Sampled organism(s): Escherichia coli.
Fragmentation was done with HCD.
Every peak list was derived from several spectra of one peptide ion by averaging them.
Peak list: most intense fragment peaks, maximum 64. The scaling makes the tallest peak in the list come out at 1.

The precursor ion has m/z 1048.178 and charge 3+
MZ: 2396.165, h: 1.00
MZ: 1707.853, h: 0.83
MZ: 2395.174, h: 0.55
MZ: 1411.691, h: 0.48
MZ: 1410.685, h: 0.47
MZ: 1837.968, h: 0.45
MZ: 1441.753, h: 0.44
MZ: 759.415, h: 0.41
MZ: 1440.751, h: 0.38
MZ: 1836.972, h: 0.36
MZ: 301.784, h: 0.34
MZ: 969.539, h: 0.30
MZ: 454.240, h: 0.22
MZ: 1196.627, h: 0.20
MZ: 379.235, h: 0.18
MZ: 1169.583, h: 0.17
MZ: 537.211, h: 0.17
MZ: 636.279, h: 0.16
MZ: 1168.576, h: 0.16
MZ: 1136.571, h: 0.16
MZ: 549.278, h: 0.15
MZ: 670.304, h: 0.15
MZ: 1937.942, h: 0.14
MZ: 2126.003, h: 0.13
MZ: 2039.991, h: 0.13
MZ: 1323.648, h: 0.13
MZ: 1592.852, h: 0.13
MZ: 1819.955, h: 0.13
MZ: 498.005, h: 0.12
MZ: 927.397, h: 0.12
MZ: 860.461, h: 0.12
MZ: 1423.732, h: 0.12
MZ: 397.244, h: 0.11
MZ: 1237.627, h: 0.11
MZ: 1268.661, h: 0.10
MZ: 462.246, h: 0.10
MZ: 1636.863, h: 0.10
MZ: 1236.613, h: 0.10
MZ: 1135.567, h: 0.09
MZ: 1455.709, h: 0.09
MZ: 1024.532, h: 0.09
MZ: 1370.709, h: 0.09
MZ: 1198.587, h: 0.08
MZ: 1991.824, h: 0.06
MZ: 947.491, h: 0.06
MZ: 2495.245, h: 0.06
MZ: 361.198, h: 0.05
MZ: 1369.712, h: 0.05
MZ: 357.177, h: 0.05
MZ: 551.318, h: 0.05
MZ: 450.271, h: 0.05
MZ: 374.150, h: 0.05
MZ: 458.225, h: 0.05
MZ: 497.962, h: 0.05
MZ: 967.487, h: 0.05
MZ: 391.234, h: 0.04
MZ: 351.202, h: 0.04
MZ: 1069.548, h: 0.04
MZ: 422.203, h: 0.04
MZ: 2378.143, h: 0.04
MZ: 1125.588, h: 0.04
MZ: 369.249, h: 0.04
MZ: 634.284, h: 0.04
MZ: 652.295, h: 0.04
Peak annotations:
351.202 b4-H3PO4
357.177 internal PTAS
361.198 y2
397.244 internal PVTV
450.271 b5-H3PO4
458.225 internal PTAST
462.246 y3
549.278 y4
551.318 b6-H3PO4
759.415 y6
860.461 y7
947.491 y8
1135.567 y10
1236.613 y11
1237.627 y11 isotope
1323.648 y12
1410.685 y13
1411.691 y13 isotope
1707.853 y16
1937.942 y18
2126.003 y20
2378.143 y23-NH3
2395.174 y23
2396.165 y23 isotope
Candidate: VT[+79.9663]APVTVPTASTTEPTVSSTSTSTPISTWR
Confidence in the match: 65%
Alternatives: VTAPVT[+79.9663]VPTASTTEPTVSSTSTSTPISTWR, probability 25%
Localization is not certain.